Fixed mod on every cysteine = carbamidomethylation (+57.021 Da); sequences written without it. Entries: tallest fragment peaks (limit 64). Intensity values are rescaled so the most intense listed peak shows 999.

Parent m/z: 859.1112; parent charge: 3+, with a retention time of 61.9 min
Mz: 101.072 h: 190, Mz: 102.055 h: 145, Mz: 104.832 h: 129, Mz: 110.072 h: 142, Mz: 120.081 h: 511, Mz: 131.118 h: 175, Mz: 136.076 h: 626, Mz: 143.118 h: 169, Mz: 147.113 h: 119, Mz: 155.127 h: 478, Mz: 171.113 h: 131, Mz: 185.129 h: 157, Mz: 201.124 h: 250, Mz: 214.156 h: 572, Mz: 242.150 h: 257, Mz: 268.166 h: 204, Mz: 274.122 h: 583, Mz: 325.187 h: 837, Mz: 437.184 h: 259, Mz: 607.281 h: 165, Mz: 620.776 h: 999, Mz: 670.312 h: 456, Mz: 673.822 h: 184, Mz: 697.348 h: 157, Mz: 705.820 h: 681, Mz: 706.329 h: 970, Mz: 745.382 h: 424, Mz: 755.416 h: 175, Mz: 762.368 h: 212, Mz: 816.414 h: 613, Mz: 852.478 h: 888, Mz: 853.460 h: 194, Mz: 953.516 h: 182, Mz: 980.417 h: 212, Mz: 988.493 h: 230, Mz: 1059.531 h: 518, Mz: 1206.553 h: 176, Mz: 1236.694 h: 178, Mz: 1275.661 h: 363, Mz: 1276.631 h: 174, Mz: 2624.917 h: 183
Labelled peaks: imm E = 102.055, imm H = 110.072, imm F = 120.081, y1+ = 155.127, PAV internal = 268.166, b11++ = 620.776, b12++ = 670.312, b13++ = 705.820, y7+ = 755.416, b14++ = 762.368, y8+ = 852.478, y9+ = 953.516, b9+ = 980.417, y12+ = 1236.694
Candidate peptides:
- GDLSGHFEHLM(+15.99)VALVTPPAVFDAK(+8.01) (90%)
Formula: C111[13C]6H179N27[15N]2O34S; Calculated monoisotopic mass: 2574.3032 Da; Mass error: +3.3 ppm; Explained intensity: 38%; Cleavages seen: 9 of 23; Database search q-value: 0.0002; Precursor neutral mass: 2574.312 Da

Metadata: Sample conditions: organism: Homo sapiens; hepatitis C virus; strain: Huh7.5; material: cell lysate streptavidin pull-down; extract: biotinylated proteins, streptavidin enrichment, in-gel trypsin digest. The enzyme used for digestion was trypsin. Recorded with HCD fragmentation (instrument: Q Exactive).